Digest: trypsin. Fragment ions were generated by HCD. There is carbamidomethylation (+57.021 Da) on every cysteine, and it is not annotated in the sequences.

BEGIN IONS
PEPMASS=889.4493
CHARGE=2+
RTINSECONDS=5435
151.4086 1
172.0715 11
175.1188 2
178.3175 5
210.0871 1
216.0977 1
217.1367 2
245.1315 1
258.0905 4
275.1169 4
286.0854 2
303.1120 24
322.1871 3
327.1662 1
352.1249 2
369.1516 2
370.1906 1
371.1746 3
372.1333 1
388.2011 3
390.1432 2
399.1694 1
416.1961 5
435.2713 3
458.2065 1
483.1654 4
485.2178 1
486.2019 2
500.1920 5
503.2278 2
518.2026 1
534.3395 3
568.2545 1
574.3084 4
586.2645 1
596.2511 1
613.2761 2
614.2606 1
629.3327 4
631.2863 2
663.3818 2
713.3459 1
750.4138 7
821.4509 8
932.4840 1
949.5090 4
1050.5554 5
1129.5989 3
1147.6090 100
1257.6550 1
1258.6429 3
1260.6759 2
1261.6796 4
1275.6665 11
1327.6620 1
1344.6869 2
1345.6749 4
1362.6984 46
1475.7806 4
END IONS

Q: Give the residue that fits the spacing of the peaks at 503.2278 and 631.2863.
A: The distance between the peaks is 128.0585, which fits the residue mass of glutamine (Q), 128.0586.

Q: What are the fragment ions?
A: 175.12 [y1 +R], 322.19 [y2 +F], 435.27 [y3 +I], 534.34 [y4 +V], 663.38 [y5 +E], 750.41 [y6 +S], 821.45 [y7 +A], 949.51 [y8 +Q], 1050.56 [y9 +T], 1147.61 [y10 +P], 574.31 [y10++], 1275.67 [y11 +Q], 1362.70 [y12 +S], 1475.78 [y13 +I], 172.07 [b2 +GN], 303.11 [b3 +M], 416.20 [b4 +I], 503.23 [b5 +S], 631.29 [b6 +Q], 932.48 [y8-NH3], 1129.60 [y10-H2O], 1257.66 [y11-H2O], 1258.64 [y11-NH3], 629.33 [y11-H2O++], 1344.69 [y12-H2O], 1345.67 [y12-NH3], 286.09 [b3-NH3], 399.17 [b4-NH3], 485.22 [b5-H2O], 486.20 [b5-NH3], 613.28 [b6-H2O], 614.26 [b6-NH3], 275.12 [a3], 388.20 [a4], 216.10 [SQ internal], 217.14 [MI-CO internal], 245.13 [MI internal], 327.17 [QPT internal]

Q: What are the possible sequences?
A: GNMISQPTQASEVIFR (0.99)

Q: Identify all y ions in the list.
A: y1, y2, y3, y4, y5, y6, y7, y8, y9, y10, y11, y12 and y13.

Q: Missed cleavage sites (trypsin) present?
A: None present.

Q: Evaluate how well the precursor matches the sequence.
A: The calculated m/z is 889.4487, so the error is +0.7 ppm.